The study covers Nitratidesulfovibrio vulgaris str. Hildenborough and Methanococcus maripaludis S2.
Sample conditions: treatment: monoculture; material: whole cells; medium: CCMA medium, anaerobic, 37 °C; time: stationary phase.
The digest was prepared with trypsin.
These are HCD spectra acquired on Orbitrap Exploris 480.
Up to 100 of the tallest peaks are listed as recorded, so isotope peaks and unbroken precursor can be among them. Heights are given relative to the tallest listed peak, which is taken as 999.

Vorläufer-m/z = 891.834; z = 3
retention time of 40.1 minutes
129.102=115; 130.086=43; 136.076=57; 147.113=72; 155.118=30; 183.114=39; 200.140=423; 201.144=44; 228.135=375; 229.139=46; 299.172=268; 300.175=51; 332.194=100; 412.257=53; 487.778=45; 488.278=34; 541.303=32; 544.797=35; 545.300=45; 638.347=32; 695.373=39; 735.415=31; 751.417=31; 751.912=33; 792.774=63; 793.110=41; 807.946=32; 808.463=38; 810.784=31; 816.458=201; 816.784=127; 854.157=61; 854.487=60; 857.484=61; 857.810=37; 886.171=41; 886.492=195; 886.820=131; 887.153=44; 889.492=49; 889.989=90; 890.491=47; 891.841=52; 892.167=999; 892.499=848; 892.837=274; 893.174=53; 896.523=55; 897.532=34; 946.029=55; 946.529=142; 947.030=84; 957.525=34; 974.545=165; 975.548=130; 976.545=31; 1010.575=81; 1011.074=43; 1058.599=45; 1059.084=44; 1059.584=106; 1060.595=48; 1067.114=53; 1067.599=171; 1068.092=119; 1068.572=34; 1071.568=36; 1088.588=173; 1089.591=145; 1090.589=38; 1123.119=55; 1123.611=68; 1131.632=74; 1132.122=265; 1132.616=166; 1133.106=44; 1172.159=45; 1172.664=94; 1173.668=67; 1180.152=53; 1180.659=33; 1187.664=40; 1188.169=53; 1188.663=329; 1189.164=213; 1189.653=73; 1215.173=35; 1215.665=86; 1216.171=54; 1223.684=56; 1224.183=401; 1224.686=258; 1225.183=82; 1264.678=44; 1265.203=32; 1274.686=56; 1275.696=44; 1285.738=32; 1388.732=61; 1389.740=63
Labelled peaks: y1-H2O+ at 129.102; y1-NH3+ at 130.086; imm. Y at 136.076; y1+ at 147.113; a2+ at 200.140; a2+ 13C at 201.144; b2+ at 228.135; b2+ 13C at 229.139; b3+ at 299.172; b3+ 13C at 300.175; y3+ at 332.194; b4+ at 412.257; y8++ at 487.778; y8++ 13C at 488.278; b5+ at 541.303; y9++ at 544.797; y9++ 13C at 545.300; b13-NH3++ at 735.415; y13++ at 751.417; y13++ 13C at 751.912; y14++ at 807.946; parent-NH3+++ at 886.171; y15++ at 889.492; b16-H2O++ at 889.989; b16-H2O++ 13C at 890.491; b8+ at 896.523; b8+ 13C at 897.532; y16++ at 946.029; y8-NH3+ at 957.525; y8+ at 974.545; y8+ 13C at 975.548; y8+ 13C2 at 976.545; y18-NH3++ at 1058.599; b9+ at 1059.584; b9+ 13C at 1060.595; y18++ at 1067.114; y9-NH3+ at 1071.568; y9+ at 1088.588; y9+ 13C at 1089.591; y9+ 13C2 at 1090.589; y19-NH3++ at 1123.119; y19-NH3++ 13C at 1123.611; y19++ at 1131.632; b10+ at 1172.664; b10+ 13C at 1173.668; y10+ at 1187.664; y21-NH3++ at 1215.173; y21-NH3++ 13C at 1215.665; y21-NH3++ 13C2 at 1216.171; y21++ at 1223.684; y11+ at 1274.686; y11+ 13C at 1275.696; b11+ at 1285.738; y12+ at 1388.732; y12+ 13C at 1389.740
Putative peptide: NLALENKLYLLNSVNPFRLEGQK, 99%
Modified residues: none
Molecular formula: C121H197N33O35
Explained intensity: 40%
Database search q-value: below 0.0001
Protein: Threonine synthase (thrC, Q6M0Y3)
Protein positions: 188-210